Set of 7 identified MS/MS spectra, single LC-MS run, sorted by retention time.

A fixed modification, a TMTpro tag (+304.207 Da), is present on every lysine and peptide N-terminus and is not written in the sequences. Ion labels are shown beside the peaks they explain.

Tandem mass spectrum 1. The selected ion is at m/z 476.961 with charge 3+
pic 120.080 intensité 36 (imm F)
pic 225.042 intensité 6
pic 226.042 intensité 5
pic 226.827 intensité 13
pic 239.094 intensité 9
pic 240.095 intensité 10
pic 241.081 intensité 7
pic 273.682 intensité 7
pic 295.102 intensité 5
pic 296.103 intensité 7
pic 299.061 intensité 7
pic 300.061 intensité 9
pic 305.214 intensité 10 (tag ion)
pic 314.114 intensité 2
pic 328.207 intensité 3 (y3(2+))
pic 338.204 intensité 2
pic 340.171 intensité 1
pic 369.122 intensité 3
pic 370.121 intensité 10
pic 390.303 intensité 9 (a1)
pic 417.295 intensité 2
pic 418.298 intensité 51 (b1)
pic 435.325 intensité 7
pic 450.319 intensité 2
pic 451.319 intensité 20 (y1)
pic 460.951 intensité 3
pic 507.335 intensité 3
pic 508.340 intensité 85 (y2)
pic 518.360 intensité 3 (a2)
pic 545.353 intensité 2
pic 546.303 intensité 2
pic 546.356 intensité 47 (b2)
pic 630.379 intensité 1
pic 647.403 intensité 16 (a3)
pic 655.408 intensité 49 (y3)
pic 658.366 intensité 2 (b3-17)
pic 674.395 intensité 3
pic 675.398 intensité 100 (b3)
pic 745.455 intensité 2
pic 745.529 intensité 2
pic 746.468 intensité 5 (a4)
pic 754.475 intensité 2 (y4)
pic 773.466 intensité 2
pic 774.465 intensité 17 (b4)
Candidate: IQEVFGK
Confidence: 99%
Alternative assignments: nothing close
Cleavages seen: 6 of 6; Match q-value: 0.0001

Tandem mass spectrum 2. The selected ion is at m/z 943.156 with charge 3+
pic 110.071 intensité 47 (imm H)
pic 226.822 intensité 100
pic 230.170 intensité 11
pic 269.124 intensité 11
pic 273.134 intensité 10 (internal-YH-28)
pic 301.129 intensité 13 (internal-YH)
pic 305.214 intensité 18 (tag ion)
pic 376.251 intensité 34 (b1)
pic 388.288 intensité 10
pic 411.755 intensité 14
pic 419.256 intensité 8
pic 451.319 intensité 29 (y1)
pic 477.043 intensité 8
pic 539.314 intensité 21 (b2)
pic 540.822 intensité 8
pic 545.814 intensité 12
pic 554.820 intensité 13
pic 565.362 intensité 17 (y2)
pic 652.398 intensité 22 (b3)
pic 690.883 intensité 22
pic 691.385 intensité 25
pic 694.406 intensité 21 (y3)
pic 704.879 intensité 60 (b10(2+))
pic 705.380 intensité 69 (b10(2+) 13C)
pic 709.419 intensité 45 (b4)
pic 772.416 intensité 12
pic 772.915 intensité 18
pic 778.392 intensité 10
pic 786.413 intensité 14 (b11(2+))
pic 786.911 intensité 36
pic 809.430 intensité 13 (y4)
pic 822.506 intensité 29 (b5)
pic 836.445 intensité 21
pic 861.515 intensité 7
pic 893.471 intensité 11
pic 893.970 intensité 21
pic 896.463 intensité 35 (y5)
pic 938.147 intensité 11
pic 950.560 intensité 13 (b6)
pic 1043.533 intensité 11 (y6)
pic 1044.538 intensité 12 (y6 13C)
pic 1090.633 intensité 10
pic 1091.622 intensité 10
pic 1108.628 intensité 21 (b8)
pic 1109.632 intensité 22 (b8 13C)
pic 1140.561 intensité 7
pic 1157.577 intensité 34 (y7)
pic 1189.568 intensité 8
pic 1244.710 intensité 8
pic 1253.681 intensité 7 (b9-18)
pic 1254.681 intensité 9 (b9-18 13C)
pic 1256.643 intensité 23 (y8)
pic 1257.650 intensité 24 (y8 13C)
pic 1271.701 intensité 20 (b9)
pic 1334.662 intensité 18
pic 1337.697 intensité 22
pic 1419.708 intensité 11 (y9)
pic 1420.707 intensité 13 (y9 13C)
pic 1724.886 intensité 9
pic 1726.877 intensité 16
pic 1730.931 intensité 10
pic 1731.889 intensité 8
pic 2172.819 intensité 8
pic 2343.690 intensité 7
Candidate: AYLGLQGTYHYVNFSDENK
Confidence: 95%
Alternative assignments: nothing close
Cleavages seen: 17 of 18; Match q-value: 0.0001

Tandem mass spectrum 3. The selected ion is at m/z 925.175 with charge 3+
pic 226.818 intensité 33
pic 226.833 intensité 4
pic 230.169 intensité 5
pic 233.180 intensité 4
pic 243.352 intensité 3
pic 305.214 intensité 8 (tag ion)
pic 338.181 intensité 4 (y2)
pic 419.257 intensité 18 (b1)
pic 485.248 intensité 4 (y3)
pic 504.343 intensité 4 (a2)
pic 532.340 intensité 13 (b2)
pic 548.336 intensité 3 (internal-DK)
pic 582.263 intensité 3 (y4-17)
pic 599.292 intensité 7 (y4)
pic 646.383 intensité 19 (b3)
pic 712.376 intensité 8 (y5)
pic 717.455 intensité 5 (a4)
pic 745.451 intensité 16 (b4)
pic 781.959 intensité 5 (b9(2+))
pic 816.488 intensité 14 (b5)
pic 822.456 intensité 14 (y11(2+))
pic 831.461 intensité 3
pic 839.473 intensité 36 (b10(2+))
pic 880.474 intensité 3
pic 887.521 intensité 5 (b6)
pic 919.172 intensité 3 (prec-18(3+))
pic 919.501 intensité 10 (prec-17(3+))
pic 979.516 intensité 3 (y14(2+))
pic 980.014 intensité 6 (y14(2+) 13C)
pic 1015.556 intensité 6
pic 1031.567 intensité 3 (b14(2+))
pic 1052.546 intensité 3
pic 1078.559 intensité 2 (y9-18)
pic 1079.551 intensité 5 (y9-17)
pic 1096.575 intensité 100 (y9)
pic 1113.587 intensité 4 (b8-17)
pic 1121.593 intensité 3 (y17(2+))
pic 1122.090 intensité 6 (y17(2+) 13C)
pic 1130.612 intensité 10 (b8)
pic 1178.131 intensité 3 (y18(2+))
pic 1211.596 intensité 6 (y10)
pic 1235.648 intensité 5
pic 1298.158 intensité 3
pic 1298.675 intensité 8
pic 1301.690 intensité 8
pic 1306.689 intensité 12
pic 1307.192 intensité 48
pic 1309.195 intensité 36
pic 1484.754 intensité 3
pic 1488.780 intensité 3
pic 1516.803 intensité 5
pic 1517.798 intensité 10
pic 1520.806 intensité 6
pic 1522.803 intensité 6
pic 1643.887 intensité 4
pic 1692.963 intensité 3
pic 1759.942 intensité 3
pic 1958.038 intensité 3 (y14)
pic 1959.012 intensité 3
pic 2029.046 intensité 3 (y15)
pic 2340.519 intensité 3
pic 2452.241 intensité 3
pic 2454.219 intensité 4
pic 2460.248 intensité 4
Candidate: NINVAAQDKDPTSVLNFYR
Confidence: 99%
Alternative assignments: nothing close
Cleavages seen: 13 of 18; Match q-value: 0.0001

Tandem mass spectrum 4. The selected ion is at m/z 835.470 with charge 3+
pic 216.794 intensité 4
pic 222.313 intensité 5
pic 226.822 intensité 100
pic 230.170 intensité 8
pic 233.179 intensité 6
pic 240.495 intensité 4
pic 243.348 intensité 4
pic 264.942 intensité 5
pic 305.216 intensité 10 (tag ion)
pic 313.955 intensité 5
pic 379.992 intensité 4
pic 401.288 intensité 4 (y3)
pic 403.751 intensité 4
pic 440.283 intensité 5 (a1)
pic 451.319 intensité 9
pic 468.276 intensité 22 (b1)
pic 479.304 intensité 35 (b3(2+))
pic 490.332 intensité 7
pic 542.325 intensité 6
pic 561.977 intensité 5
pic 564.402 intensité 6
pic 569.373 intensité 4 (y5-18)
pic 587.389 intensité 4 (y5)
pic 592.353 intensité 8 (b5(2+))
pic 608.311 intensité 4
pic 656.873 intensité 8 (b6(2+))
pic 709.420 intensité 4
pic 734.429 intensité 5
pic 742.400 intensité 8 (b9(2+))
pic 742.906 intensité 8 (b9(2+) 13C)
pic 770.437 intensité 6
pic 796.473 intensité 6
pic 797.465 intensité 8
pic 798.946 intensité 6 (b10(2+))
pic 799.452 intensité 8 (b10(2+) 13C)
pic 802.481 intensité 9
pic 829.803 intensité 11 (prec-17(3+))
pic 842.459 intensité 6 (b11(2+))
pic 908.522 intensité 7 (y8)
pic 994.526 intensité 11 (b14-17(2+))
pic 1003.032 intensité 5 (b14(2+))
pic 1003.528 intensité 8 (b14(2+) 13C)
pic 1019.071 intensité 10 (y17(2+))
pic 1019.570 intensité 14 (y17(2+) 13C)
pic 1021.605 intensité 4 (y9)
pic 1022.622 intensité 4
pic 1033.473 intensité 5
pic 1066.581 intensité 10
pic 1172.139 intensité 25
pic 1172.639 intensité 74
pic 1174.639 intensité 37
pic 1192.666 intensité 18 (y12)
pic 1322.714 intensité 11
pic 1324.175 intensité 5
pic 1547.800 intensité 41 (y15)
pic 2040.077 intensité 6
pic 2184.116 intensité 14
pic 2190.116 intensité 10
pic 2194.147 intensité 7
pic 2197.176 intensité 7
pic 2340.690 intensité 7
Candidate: YGKPEEGGGLSFSSVLIR
Confidence: 99%
Alternative assignments: nothing close
Cleavages seen: 10 of 17; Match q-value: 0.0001

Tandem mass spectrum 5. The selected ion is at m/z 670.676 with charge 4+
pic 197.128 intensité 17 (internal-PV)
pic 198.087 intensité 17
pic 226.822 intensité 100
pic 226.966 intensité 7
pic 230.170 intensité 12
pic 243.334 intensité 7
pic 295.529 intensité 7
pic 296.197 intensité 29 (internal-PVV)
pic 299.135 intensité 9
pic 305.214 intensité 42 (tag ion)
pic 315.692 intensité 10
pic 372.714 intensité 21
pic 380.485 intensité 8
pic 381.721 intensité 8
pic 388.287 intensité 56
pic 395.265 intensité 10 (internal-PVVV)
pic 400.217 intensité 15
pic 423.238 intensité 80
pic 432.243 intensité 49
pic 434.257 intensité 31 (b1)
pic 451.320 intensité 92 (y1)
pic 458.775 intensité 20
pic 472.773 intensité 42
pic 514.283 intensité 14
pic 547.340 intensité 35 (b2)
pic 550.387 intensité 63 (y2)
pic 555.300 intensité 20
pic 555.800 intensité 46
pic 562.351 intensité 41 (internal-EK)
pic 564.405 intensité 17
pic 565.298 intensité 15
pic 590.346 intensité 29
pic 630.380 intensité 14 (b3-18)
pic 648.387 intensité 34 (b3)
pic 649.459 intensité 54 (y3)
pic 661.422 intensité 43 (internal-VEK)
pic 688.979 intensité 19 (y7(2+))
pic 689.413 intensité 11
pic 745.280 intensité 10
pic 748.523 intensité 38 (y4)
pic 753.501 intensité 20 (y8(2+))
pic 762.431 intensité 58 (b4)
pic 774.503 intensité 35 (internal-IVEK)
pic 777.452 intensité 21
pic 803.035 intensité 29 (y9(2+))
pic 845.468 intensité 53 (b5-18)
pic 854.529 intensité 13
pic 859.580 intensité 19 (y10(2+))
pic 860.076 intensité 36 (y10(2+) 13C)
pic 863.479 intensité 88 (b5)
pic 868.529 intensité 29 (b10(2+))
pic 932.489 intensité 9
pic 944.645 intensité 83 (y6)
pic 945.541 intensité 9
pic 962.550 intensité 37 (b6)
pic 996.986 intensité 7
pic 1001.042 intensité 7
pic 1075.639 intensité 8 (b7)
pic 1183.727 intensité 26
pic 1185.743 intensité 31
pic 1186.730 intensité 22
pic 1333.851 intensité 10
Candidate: EITNTVIVEKPVVVVK
Confidence: 99%
Alternative assignments: nothing close
Cleavages seen: 14 of 15; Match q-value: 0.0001

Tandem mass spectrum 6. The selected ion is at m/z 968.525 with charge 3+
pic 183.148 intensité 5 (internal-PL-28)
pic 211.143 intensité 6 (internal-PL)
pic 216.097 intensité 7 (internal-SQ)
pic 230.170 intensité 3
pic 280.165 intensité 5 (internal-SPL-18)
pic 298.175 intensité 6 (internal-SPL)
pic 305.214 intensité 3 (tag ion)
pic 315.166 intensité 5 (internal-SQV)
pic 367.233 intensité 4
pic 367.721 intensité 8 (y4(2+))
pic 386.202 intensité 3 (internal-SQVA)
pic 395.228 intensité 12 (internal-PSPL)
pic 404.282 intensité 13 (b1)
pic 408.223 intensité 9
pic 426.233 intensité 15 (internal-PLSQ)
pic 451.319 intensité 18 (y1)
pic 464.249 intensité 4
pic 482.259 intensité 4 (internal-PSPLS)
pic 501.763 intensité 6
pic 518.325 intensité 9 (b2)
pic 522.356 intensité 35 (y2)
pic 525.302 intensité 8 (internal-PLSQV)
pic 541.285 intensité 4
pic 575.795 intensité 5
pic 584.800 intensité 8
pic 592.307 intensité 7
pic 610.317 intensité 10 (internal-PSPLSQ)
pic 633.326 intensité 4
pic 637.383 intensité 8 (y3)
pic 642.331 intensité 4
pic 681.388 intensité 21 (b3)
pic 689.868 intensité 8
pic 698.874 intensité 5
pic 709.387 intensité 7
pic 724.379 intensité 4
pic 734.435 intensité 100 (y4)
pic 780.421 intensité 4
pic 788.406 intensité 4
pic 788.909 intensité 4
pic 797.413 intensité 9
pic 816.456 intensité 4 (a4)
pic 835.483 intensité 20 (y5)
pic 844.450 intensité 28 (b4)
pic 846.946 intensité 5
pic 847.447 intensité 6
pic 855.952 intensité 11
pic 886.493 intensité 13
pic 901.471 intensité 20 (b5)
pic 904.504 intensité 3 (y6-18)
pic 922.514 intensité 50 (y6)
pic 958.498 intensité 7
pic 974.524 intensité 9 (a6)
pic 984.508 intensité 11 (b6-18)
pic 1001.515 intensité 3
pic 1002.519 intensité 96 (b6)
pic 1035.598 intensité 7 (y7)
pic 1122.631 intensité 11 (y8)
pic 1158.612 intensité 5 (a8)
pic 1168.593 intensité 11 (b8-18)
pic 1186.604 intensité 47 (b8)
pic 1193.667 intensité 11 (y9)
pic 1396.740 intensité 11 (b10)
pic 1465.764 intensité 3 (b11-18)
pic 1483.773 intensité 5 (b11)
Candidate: VNYYGTPSPLSQVASISTPDAK
Confidence: 99%
Alternative assignments: nothing close
Cleavages seen: 18 of 21; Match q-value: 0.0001

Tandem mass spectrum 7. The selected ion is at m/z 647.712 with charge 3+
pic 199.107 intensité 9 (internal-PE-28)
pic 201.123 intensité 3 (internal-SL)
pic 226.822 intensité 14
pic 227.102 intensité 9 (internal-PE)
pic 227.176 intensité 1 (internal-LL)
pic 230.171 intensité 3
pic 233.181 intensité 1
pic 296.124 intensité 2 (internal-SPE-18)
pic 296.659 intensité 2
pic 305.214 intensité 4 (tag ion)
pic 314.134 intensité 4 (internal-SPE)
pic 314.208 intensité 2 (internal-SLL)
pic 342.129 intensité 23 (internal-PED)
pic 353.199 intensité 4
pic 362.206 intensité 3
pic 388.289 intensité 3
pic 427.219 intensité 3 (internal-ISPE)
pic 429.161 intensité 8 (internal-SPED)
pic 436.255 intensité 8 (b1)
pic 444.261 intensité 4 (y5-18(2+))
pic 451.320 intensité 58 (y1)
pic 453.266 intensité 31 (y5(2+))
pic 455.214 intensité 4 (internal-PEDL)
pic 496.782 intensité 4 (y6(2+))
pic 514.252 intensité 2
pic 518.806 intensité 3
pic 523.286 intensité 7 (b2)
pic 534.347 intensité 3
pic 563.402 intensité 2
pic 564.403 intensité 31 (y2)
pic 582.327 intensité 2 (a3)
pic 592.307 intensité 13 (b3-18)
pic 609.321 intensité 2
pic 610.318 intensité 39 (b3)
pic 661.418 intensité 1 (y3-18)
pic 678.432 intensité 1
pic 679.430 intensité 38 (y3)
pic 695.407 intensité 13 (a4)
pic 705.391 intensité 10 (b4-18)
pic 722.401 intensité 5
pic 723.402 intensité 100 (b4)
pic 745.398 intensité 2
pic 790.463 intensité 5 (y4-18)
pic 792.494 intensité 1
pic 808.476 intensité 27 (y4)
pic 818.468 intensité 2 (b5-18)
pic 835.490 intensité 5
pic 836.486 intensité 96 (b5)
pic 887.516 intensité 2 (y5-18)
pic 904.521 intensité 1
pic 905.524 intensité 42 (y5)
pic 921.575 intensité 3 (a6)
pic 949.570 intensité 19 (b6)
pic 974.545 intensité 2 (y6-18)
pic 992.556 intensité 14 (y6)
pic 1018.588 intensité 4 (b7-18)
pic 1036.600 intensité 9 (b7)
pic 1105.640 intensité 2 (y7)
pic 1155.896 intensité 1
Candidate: MSSLLISPEDLK
Confidence: 99%
Alternative assignments: nothing close
Cleavages seen: 11 of 11; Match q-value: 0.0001

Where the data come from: The sample was sourced from Bdellovibrio bacteriovorus HD100. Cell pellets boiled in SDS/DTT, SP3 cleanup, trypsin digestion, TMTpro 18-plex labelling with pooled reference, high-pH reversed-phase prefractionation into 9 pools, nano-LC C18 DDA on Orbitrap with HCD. Sample details: strain: HD100 and K-12 MG1655; material: cell pellet; genotype: wild type; medium: Ca/HEPES buffer. Proteolytic enzyme: trypsin. Instrument used: Orbitrap Fusion Lumos.